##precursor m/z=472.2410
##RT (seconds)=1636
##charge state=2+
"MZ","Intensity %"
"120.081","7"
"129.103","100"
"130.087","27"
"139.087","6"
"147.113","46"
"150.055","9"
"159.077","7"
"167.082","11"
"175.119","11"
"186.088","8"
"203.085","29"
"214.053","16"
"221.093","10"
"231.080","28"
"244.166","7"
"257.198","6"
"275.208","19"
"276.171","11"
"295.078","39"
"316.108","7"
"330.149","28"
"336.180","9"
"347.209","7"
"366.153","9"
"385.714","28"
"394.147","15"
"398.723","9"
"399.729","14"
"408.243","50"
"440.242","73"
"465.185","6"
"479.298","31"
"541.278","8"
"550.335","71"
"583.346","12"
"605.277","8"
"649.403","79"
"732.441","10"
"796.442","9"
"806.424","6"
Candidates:
* M[Oxidation]M[Oxidation]VAGFKK (confidence 0.99)
Modifications: oxidation on M1 and oxidation on M2
Mass error: +0.8 ppm
Explained intensity: 71%
Backbone bonds with an ion: 6 of 7
Protein match: Heterogeneous nuclear ribonucleoprotein U (HNRNPU, Q00839)
Position in protein: 537-544
Organism: Homo sapiens
Residues whose order the peaks leave open: G5-F6
Marked peaks:
129.103: y1-H2O+
649.403: y6+
440.242: p-CH4SO++
550.335: y5+
147.113: y1+
295.078: b2+
479.298: y4+
231.080: b2-CH4SO+
330.149: b3-CH4SO+
130.087: y1-NH3+
275.208: y2+
394.147: b3+
276.171: internal FK
732.441: y7-CH4SO+
398.723: y7++
366.153: a3+
796.442: y7+
605.277: b6-CH4SO+
120.081: F immonium
257.198: y2-H2O+
465.185: b4+

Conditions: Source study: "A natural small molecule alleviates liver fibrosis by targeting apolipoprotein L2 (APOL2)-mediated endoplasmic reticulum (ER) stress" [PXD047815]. organism=Homo sapiens. Sample details: strain: LX-2; material: cell lysate; treatment: TGF-β1. Protease for the digest: trypsin. Which instrument and fragmentation? Q Exactive and HCD.